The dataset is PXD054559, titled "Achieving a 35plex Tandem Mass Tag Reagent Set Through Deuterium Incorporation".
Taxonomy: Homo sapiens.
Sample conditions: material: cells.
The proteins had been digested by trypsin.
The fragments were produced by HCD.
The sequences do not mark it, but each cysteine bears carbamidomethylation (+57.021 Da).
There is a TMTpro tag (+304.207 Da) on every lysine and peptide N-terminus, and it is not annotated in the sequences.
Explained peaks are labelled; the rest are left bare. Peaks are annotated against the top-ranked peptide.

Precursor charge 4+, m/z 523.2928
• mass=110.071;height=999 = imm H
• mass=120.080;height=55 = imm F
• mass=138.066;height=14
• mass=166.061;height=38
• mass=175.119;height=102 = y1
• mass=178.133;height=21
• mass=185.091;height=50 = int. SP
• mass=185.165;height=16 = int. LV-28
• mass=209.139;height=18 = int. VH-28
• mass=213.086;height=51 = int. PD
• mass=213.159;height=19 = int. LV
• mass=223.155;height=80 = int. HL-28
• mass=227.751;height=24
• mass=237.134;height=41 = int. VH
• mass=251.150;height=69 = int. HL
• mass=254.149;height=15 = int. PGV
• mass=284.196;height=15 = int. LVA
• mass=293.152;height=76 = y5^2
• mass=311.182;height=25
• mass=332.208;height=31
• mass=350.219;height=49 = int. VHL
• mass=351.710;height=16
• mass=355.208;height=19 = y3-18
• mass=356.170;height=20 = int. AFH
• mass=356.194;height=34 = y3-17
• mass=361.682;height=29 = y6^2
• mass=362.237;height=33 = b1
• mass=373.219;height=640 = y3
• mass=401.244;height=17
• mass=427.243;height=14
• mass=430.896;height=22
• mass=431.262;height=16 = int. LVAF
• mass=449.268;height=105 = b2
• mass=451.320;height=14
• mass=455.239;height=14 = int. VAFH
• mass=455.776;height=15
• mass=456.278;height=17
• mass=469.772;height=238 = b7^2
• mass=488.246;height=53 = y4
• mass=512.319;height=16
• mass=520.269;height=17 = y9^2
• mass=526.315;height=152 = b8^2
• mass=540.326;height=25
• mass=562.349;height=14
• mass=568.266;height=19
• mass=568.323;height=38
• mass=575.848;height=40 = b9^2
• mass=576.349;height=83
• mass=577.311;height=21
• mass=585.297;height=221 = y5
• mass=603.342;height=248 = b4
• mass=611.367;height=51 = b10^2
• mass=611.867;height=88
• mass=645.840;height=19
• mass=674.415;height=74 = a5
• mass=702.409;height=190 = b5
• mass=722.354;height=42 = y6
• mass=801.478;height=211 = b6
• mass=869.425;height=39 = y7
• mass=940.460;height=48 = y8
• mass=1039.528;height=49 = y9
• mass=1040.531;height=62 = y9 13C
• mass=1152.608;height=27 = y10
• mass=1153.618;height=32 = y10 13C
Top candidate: GSPGVVHLVAFHPDPTR
ID confidence: 0.99
PTMs: only the fixed ones | Molecular formula: C89[13C]7H149N25[15N]2O25 | Theoretical neutral mass: 2089.1393 Da | Mass error: +1.3 ppm | Intensity explained: 88% | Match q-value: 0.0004 | From protein: Transducin beta-like protein 3 (TBL3, Q12788) | Protein's organism: Homo sapiens | Neutral mass: 2089.142 Da | Stretches of unproven order: P3-G4, P15-T16